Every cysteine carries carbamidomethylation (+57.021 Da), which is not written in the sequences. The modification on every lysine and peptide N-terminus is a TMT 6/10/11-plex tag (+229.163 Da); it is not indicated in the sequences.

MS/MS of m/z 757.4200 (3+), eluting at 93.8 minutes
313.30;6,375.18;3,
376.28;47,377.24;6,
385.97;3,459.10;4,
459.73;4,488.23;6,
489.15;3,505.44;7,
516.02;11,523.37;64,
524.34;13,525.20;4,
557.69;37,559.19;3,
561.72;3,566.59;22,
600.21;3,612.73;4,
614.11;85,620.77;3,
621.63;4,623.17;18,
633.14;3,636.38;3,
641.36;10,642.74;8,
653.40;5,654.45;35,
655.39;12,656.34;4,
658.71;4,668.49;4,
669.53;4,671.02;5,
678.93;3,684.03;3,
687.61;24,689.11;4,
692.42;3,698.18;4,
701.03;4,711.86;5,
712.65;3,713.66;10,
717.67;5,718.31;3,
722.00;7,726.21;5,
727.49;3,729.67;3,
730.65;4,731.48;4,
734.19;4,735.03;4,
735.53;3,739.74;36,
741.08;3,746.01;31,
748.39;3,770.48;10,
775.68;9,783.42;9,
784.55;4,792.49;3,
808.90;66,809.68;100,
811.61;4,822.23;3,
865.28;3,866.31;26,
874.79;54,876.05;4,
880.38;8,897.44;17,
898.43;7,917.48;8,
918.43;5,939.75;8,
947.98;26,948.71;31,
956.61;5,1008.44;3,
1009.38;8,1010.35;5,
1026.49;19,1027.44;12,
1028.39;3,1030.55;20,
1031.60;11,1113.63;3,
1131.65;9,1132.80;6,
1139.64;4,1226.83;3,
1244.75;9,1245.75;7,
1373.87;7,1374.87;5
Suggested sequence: NIAIEFLTLENEMFK [confident]
Chemical formula: C99[13C]8H170N20[15N]2O29S
Monoisotopic mass: 2269.2434 Da
Precursor mass error: -2.3 ppm
Cleavages seen: 11 of 14
Taxon: Mus musculus
Marked peaks:
ion	m/z
y1	376.28
y1+i	377.24
b7^2	516.02
y2	523.37
y2+i	524.34
b8^2	566.59
b9-H2O^2	614.11
b9^2	623.17
y3-H2O	636.38
b4	641.36
y3	654.45
y3+i	655.39
b10^2	687.61
b5	770.48
y4	783.42
y4+i	784.55
b12^2	808.90
b13^2	874.79
y5	897.44
y5+i	898.43
b6	917.48
b6+i	918.43
b14^2	947.98
y6	1026.49
y6+i	1027.44
b7	1030.55
b7+i	1031.60
b8-H2O	1113.63
b8	1131.65
b8+i	1132.80
y7	1139.64
b9	1244.75
b9+i	1245.75
b10	1373.87
b10+i	1374.87

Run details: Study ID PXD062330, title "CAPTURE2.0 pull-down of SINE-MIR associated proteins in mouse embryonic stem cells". The sample was taken from Mus musculus. The study asks which proteins associate with MIR (a SINE transposable element family) in mouse embryonic stem cells. Cell lines expressing biotinylated dCas9 with MIR-targeting sgRNAs were used for CAPTURE2.0 biotin pull-down, and the captured proteins were quantified by TMT-labelled mass spectrometry, with the conditions multiplexed in one run. Sample details: strain: embryonic stem cells; material: cells; extract: CAPTURE2.0 biotin pull-down (biotinylated dCas9 with MIR-targeting sgRNAs). Enzyme used for proteolysis: trypsin. Acquisition: CID on Orbitrap Eclipse. The fragment scans are low resolution (about ±0.5 m/z).